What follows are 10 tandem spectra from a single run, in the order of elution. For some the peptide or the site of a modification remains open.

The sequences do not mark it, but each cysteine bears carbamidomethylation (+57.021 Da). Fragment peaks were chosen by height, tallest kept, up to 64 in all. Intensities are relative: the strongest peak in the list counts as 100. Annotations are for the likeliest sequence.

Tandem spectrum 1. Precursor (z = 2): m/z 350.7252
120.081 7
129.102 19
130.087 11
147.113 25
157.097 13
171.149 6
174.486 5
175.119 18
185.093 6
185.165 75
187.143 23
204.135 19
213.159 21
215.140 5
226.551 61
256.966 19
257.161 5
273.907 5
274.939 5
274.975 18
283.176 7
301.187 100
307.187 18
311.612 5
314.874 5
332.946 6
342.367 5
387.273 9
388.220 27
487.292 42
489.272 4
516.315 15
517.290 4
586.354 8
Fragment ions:
301.187 → y3
185.165 → a2
487.292 → y5
388.220 → y4
147.113 → y1
213.159 → b2
129.102 → y1-H2O
204.135 → y2
157.097 → int(SP-CO)
130.087 → y1-NH3
586.354 → y6
283.176 → y3-H2O
185.093 → int(SP)
Top hit: LVVSPGK with an M+1 precursor (prob. 99%)
Modifications: none

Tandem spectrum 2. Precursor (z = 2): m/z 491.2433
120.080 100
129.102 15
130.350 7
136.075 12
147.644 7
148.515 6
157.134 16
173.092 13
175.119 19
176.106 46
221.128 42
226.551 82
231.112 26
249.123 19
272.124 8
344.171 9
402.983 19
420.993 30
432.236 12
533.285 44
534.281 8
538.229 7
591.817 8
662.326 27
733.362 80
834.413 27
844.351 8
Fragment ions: none made
Top hit: no confident match

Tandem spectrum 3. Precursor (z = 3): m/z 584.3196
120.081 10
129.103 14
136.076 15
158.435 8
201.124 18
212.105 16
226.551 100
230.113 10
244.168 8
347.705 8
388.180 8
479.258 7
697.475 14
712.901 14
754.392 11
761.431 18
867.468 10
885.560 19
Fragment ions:
885.560 → y8
761.431 → y15++
212.105 → b3-H2O
697.475 → y6
129.103 → y1-H2O
712.901 → y14++
754.392 → b16++
230.113 → b3
244.168 → y2
Top hit: ASAPGGPNDVSTAILRPK (prob. 90%)
Modifications: none

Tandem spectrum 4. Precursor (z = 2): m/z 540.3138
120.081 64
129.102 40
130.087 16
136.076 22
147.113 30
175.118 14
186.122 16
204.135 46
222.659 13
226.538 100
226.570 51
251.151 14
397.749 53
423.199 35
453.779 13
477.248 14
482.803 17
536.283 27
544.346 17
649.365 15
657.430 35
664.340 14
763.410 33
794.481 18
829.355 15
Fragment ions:
397.749 → y7++
204.135 → y2
129.102 → y1-H2O
657.430 → y6
423.199 → b4
763.410 → b7
147.113 → y1
536.283 → b5
544.346 → y5
482.803 → y9++
130.087 → y1-NH3
186.122 → y2-H2O
649.365 → b6
251.151 → int(IH)
Top hit: DGIHIINIGK (prob. 50%); DGIHILNIGK (prob. 50%)
Mass alone cannot separate the I and L versions.

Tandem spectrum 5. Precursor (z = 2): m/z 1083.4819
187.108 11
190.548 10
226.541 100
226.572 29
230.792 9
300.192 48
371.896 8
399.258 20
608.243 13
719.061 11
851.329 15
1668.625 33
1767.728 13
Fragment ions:
300.192 → b3
1668.625 → y17
399.258 → b4
851.329 → y8
608.243 → y5
1767.728 → y18
187.108 → b2
Top hit: SVLVVGSDAGNNAMGAN(+0.98)GCTDR (prob. 85%); something else (prob. 15%)
Modifications: deamidation on N17

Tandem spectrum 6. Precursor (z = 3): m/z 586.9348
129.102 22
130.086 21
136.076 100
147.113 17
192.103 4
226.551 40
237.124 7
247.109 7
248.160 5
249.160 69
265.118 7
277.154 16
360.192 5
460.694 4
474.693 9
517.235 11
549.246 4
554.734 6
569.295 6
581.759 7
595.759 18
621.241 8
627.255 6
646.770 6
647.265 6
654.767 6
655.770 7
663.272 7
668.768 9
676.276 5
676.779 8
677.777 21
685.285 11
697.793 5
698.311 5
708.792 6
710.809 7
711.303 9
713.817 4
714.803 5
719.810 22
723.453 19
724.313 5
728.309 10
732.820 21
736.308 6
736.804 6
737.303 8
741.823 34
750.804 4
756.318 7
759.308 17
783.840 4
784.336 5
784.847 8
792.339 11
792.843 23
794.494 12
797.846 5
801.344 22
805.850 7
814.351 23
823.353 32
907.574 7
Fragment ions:
136.076 → Imm-Y
249.160 → a2
741.823 → y12++
823.353 → y13++
814.351 → y13-H2O++
129.102 → y1-H2O
732.820 → y12-H2O++
130.086 → y1-NH3
147.113 → y1
277.154 → b2
685.285 → y11++
676.779 → y11-NH3++
247.109 → int(YT-H2O)
265.118 → int(YT)
237.124 → int(YT-CO)
554.734 → y9-H2O++
569.295 → y5
248.160 → y2
676.276 → y11-H2O++
Top hit: LYINEYNIEYTGTK, carrying a calcium ion in place of two protons (+37.947 Da) at an undetermined site (prob. 40%); something else (prob. 60%)

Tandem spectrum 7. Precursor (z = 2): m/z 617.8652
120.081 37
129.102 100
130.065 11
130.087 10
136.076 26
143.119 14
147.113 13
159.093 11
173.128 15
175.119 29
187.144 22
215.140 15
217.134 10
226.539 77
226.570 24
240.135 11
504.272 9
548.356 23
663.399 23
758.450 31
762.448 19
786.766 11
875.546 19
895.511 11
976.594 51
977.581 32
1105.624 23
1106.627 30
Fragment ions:
976.594 → y8
120.081 → Imm-F
1106.627 → y9 isotope
175.119 → y1
548.356 → y4
1105.624 → y9
762.448 → y6
875.546 → y7
240.135 → b2-H2O
Top hit: KETLVDFLIR with an M+1 precursor (prob. 99%)
Modifications: none

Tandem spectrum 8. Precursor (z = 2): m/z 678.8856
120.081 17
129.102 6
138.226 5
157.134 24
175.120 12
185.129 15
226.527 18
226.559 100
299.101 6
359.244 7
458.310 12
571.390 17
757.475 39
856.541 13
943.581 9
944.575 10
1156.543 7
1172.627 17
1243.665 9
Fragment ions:
757.475 → y6
157.134 → a2
1172.627 → y10
571.390 → y5
185.129 → b2
856.541 → y7
458.310 → y4
175.120 → y1
1243.665 → y11
943.581 → y8
359.244 → y3
Top hit: LADNSVWLVIAR (prob. 99%)
Modifications: none

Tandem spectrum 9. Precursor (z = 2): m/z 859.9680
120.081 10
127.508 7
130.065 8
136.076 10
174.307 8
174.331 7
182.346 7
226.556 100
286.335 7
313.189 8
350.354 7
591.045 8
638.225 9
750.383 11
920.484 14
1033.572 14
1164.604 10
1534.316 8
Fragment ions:
920.484 → y9
1033.572 → y10
750.383 → y7
120.081 → Imm-F
1164.604 → y11
313.189 → int(LAQ)
Top hit: IGIAAQMLGLAQGAFEK with an M+1 precursor (prob. 90%)
Modifications: none

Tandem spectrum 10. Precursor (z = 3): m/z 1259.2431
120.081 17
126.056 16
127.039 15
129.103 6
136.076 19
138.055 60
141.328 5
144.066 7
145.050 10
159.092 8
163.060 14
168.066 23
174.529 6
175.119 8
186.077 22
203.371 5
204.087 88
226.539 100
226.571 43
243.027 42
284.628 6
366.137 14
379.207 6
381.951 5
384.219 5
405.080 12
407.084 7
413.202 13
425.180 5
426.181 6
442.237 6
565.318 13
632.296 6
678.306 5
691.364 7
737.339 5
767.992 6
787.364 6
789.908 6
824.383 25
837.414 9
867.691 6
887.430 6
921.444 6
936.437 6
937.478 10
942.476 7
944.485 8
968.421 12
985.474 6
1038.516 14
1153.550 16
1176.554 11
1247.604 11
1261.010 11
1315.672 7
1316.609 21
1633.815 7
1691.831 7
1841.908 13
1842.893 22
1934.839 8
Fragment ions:
824.383 → y8
1316.609 → y12
136.076 → Imm-Y
120.081 → Imm-F
1153.550 → y11
1038.516 → y10
565.318 → y5
1841.908 → y17
937.478 → y9
175.119 → y1
921.444 → y17++
379.207 → y3
Top hit: DMFISALYAYASDGENNAPLSDLYDTISGDSVGFR with an M+1 precursor (prob. 85%); something else (prob. 15%)
Modifications: none

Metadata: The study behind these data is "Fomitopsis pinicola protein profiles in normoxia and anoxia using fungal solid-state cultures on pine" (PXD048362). The sample comes from Fomitopsis pinicola. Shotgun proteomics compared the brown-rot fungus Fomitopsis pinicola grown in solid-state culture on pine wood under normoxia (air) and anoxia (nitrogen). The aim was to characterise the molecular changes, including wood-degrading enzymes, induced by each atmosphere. Digestion: trypsin. Analysis was carried out on Orbitrap Exploris 480.